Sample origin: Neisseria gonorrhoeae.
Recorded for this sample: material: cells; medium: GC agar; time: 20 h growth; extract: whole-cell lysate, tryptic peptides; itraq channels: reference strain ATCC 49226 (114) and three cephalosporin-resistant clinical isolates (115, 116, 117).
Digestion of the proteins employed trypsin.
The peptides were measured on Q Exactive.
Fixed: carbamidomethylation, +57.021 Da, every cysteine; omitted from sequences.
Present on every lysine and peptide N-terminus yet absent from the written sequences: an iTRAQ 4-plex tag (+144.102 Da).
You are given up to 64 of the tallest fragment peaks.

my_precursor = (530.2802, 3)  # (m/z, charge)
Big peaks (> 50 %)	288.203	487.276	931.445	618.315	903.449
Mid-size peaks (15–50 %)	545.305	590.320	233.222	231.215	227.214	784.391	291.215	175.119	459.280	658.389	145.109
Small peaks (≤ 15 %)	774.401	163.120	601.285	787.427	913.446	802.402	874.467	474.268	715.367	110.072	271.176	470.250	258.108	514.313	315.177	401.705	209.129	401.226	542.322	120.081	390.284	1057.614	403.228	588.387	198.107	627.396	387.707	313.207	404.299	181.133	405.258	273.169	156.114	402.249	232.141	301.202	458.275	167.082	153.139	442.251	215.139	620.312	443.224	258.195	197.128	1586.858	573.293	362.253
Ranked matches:
* RGEMPSEIAADLR	secure
Mods: only the fixed ones | Explained intensity: 67% | Bond coverage: 10 of 12 | Precursor neutral mass: 1587.819 Da
Annotated peaks:
175.12  y1 +R
288.20  y2 +L
403.23  y3 +D
474.27  y4 +A
545.31  y5 +A
658.39  y6 +I
787.43  y7 +E
874.47  y8 +S
487.28  b3 +RGE
618.32  b4 +M
715.37  b5 +P
802.40  b6 +S
401.71  b6²⁺
931.45  b7 +E
271.18  y2-NH3
470.25  b3-NH3
601.29  b4-NH3
784.39  b6-H2O
459.28  a3
590.32  a4
774.40  a6
903.45  a7
258.11  int(AAD)
145.11  whole tag